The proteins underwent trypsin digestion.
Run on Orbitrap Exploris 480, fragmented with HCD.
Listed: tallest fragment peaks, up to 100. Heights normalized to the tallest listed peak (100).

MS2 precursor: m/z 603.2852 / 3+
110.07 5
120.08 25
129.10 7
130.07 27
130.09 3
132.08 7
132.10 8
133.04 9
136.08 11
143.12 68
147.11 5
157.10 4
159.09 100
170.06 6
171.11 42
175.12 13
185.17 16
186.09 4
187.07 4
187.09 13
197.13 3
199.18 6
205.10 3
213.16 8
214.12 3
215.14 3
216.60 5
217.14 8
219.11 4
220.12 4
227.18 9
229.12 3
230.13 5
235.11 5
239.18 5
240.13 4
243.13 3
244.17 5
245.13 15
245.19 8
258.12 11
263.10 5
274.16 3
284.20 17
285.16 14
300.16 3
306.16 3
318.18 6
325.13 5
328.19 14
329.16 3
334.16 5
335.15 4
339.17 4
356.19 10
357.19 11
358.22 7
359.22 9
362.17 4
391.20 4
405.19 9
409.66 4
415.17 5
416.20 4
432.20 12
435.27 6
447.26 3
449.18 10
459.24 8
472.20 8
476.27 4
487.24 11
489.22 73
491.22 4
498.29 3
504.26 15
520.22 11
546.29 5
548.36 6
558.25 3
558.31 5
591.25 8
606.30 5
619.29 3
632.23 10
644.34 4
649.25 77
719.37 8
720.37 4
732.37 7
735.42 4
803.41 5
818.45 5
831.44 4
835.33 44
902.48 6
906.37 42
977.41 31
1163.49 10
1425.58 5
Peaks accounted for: y1 +R (175.12) | y2 +C(cam) (335.15) | y3 +P (432.20) | y3²⁺ (216.60) | y4 +G (489.22) | y5 +C(cam) (649.25) | y5²⁺ (325.13) | y6 +W (835.33) | y7 +A (906.37) | y8 +A (977.41) | y9 +W (1163.49) | y11 +DF (1425.58) | b2 +AV (171.11) | b3 +L (284.20) | b5 +VD (498.29) | b7 +FW (831.44) | b8 +A (902.48) | y3-NH3 (415.17) | y4-NH3 (472.20) | y5-NH3 (632.23) | y6-NH3²⁺ (409.66) | a2 (143.12) | VL-CO internal (185.17) | VL internal (213.16) | WA-CO internal (230.13) | DF-CO internal (235.11) | WA internal (258.12) | DF internal (263.10) | LVD internal (328.19) | WAA internal (329.16) | VDF internal (362.17) | FWA internal (405.19) | DFW internal (449.18) | DFWA internal (520.22) | immonium F (120.08) | immonium C(cam) (133.04) | immonium W (159.09)
Candidate: AVLVDFWAAWC(cam)GPC(cam)R
Certainty: confident
Close rivals: none in contention
Monoisotopic mass: 1806.8334 Da
Intensity explained: 65%
Bond coverage: 13 of 14
Measured neutral mass: 1806.834 Da